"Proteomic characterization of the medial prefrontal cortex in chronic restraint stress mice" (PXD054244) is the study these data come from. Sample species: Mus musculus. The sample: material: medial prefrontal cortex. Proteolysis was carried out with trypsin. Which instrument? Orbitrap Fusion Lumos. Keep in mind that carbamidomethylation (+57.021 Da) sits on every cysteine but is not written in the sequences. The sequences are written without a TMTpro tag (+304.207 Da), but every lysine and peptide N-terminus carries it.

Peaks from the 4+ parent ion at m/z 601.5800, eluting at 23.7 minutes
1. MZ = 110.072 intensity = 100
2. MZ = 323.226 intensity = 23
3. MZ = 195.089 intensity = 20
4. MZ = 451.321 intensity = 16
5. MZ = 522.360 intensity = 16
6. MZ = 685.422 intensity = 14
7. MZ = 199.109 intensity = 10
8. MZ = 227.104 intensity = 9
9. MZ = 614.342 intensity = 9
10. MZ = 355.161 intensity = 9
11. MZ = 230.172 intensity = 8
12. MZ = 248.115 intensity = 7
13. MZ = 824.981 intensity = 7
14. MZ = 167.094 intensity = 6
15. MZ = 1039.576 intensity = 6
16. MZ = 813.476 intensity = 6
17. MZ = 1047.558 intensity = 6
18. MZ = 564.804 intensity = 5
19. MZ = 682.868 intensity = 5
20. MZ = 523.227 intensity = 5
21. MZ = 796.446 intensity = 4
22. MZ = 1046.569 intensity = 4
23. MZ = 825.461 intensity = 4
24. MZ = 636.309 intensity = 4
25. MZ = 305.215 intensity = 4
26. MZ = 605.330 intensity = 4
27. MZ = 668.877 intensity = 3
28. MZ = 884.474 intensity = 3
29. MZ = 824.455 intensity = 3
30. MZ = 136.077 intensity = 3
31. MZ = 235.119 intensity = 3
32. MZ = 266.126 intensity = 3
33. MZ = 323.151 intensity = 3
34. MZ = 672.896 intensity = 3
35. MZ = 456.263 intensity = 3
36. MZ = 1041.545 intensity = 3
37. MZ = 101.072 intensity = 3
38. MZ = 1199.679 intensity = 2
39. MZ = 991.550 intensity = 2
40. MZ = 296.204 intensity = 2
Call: HGAGAEISTVHPEQYAK (highly likely)
Chemical formula: C94[13C]14H169N25[15N]4O32 | Theoretical neutral mass: 2402.2840 Da | Precursor error: +2.9 ppm | Matched intensity: 63% | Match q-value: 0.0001 | From protein: Phosphatidylinositol 5-phosphate 4-kinase type-2 gamma (Pip4k2c, Q91XU3) | Protein's organism: Mus musculus
What each peak is: 110.072 imm(H), 451.321 y1, 522.360 y2, 685.422 y3, 199.109 internal PE-CO, 227.104 internal PE, 614.342 b10++, 355.161 internal PEQ, 1039.576 y6, 813.476 y4, 564.804 b9++, 682.868 b11++, 305.215 whole tag, 605.330 b10-H2O++, 136.077 imm(Y), 235.119 internal HP, 101.072 imm(Q)